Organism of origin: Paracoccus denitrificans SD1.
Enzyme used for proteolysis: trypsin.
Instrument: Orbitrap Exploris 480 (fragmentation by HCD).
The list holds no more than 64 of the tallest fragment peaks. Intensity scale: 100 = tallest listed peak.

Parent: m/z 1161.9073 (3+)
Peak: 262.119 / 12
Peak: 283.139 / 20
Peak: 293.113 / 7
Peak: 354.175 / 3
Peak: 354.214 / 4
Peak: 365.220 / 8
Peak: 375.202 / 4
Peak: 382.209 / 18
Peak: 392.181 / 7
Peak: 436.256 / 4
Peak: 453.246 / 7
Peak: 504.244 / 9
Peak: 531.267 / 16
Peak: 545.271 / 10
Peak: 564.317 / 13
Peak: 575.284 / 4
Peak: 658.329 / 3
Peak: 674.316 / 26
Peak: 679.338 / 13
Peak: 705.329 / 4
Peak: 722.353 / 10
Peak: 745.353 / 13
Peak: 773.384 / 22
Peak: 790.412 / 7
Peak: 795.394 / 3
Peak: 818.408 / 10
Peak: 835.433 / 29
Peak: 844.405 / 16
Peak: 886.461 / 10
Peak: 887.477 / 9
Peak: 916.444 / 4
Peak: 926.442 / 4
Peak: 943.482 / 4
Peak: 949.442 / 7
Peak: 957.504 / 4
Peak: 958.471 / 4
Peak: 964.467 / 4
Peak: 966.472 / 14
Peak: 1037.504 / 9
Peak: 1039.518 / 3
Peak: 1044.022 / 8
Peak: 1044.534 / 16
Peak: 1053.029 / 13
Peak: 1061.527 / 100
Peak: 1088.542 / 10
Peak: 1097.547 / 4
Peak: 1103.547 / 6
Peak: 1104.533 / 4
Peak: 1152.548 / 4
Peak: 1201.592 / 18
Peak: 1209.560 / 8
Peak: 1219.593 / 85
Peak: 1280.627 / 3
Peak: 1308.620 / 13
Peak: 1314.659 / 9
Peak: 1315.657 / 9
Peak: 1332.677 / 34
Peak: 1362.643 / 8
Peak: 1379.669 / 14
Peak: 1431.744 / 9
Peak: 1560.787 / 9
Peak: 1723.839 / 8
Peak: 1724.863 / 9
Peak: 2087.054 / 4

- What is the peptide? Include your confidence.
  FNLEFALMADGVAPGQVYEVLGTPEGVDQAFAK
Assignment confidence: 0.98

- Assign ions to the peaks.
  [(262.119, "b2"), (283.139, "internal-PGQ"), (293.113, "internal-YE"), (354.175, "internal-APGQ"), (365.220, "y3"), (375.202, "b3"), (382.209, "internal-PGQV"), (392.181, "internal-VYE"), (436.256, "y4"), (504.244, "b4"), (531.267, "y10²⁺"), (545.271, "internal-PGQVY"), (564.317, "y5"), (658.329, "y13-NH3²⁺"), (674.316, "internal-PGQVYE"), (679.338, "y6"), (705.329, "b6-NH3"), (722.353, "b6"), (818.408, "b7-NH3"), (835.433, "b7"), (949.442, "b8-NH3"), (964.467, "y9"), (966.472, "b8"), (1037.504, "b9"), (1044.022, "y20-H2O²⁺"), (1053.029, "y20²⁺"), (1061.527, "y10"), (1088.542, "y21²⁺"), (1152.548, "b10"), (1201.592, "y12-H2O"), (1209.560, "b11"), (1219.593, "y12"), (1280.627, "a12"), (1308.620, "b12"), (1314.659, "y13-H2O"), (1315.657, "y13-NH3"), (1332.677, "y13"), (1362.643, "b13-NH3"), (1379.669, "b13"), (1431.744, "y14"), (1560.787, "y15"), (1723.839, "y16"), (2087.054, "y20-H2O")]